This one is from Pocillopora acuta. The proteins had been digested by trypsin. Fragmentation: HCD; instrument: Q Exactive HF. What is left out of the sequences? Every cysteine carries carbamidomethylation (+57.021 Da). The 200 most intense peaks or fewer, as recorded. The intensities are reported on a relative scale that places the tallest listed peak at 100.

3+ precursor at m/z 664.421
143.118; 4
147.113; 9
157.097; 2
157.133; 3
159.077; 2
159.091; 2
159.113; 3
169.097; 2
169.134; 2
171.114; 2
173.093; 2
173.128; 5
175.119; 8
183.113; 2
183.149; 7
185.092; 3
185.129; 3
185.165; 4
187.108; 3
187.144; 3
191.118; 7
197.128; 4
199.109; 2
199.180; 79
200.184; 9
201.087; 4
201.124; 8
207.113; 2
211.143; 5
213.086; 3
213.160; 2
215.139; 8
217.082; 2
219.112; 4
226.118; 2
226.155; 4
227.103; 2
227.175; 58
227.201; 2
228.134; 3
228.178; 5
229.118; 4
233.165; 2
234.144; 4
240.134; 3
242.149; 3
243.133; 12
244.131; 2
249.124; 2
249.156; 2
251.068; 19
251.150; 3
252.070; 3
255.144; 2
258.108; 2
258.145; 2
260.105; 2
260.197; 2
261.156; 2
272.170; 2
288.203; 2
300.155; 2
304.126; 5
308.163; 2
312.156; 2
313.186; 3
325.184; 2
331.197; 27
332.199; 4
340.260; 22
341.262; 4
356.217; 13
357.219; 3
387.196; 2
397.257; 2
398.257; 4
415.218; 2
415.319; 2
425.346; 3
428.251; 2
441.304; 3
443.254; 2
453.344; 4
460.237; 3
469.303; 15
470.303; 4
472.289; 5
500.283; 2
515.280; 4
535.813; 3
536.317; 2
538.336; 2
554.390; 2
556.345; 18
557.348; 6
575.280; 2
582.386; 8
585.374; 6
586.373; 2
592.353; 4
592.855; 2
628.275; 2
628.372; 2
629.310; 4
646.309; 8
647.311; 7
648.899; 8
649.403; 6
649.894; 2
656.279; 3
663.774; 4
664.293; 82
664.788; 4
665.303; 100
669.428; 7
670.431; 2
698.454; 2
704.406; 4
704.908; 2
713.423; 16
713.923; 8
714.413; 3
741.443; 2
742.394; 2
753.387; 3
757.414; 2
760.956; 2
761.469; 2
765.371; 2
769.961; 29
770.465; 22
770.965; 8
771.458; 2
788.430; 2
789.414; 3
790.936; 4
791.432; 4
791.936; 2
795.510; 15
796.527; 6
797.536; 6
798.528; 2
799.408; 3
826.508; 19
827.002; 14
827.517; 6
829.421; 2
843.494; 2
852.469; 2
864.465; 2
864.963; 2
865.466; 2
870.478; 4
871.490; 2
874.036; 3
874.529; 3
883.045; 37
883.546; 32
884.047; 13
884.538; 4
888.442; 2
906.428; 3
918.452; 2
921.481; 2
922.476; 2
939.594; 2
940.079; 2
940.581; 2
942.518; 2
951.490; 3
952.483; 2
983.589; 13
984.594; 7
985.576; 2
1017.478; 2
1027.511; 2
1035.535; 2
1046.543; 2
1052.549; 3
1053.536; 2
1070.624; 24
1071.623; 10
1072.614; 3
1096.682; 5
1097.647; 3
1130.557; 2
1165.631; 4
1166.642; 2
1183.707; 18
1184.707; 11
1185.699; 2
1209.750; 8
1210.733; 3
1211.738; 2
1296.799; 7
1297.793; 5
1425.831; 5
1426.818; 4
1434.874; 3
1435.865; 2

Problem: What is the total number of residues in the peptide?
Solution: 18 residues long.

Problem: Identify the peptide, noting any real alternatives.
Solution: LILLLEILSGEKLPKPSK (almost certain, 99%)

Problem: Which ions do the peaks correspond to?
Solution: y1 at 147.113, y3-H2O++ at 157.097, int(LS-CO) at 173.128, int(LS-H2O) at 183.113, int(LP-CO) at 183.149, int(PS) at 185.092, a2 at 199.180, a2 13C at 200.184, int(LS) at 201.124, int(LP) at 211.143, int(LE-CO) at 215.139, int(PK) at 226.155, b2 at 227.175, b2 13C at 228.178, y2 at 234.144, int(EK-H2O) at 240.134, int(LE) at 243.133, int(EK) at 258.145, y3-H2O at 313.186, y3 at 331.197, y3 13C at 332.199, b3 at 340.260, b3 13C at 341.262, int(LLE) at 356.217, int(LLE) 13C at 357.219, a4 at 425.346, int(GEKL) at 428.251, b4 at 453.344, int(LLLE) at 469.303, int(LLLE) 13C at 470.303, y10++ at 535.813, y10++ 13C at 536.317, y5-H2O at 538.336, y5 at 556.345, y5 13C at 557.348, y11++ at 592.353, y11++ 13C at 592.855, y12++ at 648.899, y12++ 13C at 649.403, y6 at 669.428, y6 13C at 670.431, y13++ at 713.423, y13++ 13C at 713.923, y14-H2O++ at 760.956, y14++ at 769.961, y14++ 13C at 770.465, y14++ 13C2 at 770.965, y15++ at 826.508, y16-H2O++ at 874.036, y16-NH3++ at 874.529, y16++ at 883.045, y16++ 13C at 883.546, y16++ 13C2 at 884.047, y17++ at 939.594, y9 at 983.589, y9 13C at 984.594, y10 at 1070.624, y10 13C at 1071.623, y11 at 1183.707, y11 13C at 1184.707, y12 at 1296.799, y12 13C at 1297.793, y13 at 1425.831

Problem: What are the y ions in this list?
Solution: y1, y2, y3, y5, y6, y9, y10, y11, y12, y13, y14, y15, y16 and y17.

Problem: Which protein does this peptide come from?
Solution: Spectrin beta chain (pdam_00022327, A0A3M6TEK8, Pocillopora damicornis), residues 122 to 139; it is shared, with other genes numbering 1.

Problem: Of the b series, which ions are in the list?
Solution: b2, b3 and b4.